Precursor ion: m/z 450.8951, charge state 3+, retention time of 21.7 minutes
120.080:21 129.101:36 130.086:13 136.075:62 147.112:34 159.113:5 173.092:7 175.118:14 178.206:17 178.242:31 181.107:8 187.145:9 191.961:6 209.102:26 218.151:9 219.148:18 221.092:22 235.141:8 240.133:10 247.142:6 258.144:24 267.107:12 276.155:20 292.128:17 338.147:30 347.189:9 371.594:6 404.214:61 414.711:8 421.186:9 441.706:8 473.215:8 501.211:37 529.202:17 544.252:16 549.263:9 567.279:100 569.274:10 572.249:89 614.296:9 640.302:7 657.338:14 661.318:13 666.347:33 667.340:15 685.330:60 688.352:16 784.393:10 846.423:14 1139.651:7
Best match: AHEYALVYGAEK
ID confidence: firm, 99%
Could also be: none
Modified residues: none
Error: +1.4 ppm
Share of listed intensity explained: 71%
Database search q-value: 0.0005
Observed mass: 1349.663 Da
Fragment annotation:
567.279 y5
572.249 b5
136.075 Y immonium
404.214 y4
685.330 b6
501.211 b4
129.101 y1-H2O
147.112 y1
666.347 y6
338.147 b3
209.102 b2
258.144 y2-H2O
221.092 int(YG)
276.155 y2
292.128 int(YGA)
544.252 a5
657.338 a6
130.086 y1-NH3
267.107 int(HE)
784.393 b7
549.263 y5-H2O
347.189 y3
473.215 a4
181.107 a2

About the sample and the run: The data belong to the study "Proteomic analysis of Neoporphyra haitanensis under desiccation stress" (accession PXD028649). Organism of origin: Pyropia haitanensis. The sample: material: thalli; treatment: desiccation to 5% relative water content. enzyme=trypsin. The mass spectrometer used was Orbitrap Fusion Lumos, with HCD as the fragmentation method.